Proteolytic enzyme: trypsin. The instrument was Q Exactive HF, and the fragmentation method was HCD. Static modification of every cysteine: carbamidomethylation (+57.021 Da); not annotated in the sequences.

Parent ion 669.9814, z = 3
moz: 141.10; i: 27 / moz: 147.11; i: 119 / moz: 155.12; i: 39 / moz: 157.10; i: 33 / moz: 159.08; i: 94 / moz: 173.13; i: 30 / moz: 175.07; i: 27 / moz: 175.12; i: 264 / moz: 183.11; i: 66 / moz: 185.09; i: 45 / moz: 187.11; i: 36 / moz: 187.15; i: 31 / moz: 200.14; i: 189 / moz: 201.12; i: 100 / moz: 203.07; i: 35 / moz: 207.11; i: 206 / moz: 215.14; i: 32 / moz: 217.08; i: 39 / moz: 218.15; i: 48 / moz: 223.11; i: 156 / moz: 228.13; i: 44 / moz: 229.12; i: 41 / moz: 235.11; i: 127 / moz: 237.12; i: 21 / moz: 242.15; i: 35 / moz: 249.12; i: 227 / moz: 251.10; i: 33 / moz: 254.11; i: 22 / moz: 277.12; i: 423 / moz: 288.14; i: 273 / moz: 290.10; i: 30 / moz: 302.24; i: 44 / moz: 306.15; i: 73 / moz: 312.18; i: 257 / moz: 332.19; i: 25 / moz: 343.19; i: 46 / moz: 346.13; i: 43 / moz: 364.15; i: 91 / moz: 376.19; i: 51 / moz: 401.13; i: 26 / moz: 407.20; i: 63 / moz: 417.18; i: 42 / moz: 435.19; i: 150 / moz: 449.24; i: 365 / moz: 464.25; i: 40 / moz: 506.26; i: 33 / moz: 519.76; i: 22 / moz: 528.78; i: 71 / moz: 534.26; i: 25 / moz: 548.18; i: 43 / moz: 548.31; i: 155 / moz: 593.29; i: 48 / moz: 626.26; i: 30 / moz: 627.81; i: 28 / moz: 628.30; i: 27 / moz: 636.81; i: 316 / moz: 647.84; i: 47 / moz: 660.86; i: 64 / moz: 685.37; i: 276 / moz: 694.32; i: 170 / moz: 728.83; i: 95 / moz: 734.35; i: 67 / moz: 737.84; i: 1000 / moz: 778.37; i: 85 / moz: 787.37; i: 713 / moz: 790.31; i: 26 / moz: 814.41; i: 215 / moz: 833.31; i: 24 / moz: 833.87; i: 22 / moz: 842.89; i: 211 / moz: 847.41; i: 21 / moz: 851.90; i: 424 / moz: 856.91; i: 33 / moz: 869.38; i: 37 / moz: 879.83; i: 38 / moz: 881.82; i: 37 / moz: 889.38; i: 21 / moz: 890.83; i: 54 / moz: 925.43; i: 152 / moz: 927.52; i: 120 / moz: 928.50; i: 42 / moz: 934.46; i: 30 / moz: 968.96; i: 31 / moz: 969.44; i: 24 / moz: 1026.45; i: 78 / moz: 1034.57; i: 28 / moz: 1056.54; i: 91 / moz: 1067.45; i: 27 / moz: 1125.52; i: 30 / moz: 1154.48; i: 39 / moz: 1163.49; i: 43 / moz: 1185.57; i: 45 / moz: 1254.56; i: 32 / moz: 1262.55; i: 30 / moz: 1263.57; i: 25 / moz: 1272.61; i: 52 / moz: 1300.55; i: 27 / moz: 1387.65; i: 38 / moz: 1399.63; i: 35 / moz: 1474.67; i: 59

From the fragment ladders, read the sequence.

The precursor's neutral mass is 2006.922 Da, given m/z 669.9814 and charge 3+.

Reading the y ions from the C-terminus, with water plus a proton (19.018) as the start:
y1 175.12: +156.10 = R
y2 312.18: +137.06 = H
y3 449.24: +137.06 = H
y4 548.31: +99.07 = V
y5 685.37: +137.06 = H
y6 814.41: +129.04 = E
y8 1056.54: +242.13 = possibly E + L/I, or K + N
y9 1185.57: +129.03 = E
y10 1272.61: +87.04 = S
y11 1387.65: +115.04 = D
y12 1474.67: +87.02 = S
What remains between the final y ion and the whole peptide (MH+)? 533.26 = a gap (residues unknown)

b ions, from the N-terminus, starting at a proton (1.007):
b2 159.08: +158.07 = possibly A + S, or G + T
b3 306.15: +147.07 = F
b4 435.19: +129.04 = E
b5 534.26: +99.07 = V

These steps get as far as (158.07 Da)FEVSDSE(242.13 Da)EHVHHR, leaving the gaps open.

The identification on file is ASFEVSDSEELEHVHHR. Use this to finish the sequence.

158.07 Da is AS, whose residues add up to 158.069.
242.13 Da is EL, whose residues add up to 242.127.
The whole peptide comes to 2006.908 Da, against 2006.922 measured.

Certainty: 99%
Fragment assignments: y(1) at 175.12; y(2) at 312.18; y(3) at 449.24; y(4) at 548.31; y(5) at 685.37; y(5)^2 at 343.19; y(6) at 814.41; y(7)^2 at 464.25; y(8) at 1056.54; y(8)^2 at 528.78; y(9) at 1185.57; y(9)^2 at 593.29; y(10) at 1272.61; y(10)^2 at 636.81; y(11) at 1387.65; y(11)^2 at 694.32; y(12) at 1474.67; y(12)^2 at 737.84; y(13)^2 at 787.37; y(14)^2 at 851.90; y(15)^2 at 925.43; b(2) at 159.08; b(3) at 306.15; b(4) at 435.19; b(5) at 534.26; y(8)-18^2 at 519.76; y(10)-18^2 at 627.81; y(10)-17^2 at 628.30; y(12)-18^2 at 728.83; y(13)-18^2 at 778.37; y(14)-18^2 at 842.89; b(3)-18 at 288.14; b(4)-18 at 417.18; a(4) at 407.20; a(5) at 506.26; int SD-28 at 175.07; int VS at 187.11; int EV-28 at 201.12; int SD at 203.07; int SF-28 at 207.11; int SE at 217.08; int EV at 229.12; int SF at 235.11; int FE-28 at 249.12; int FE at 277.12; int SDS at 290.10; int SFE at 364.15; int FEV at 376.19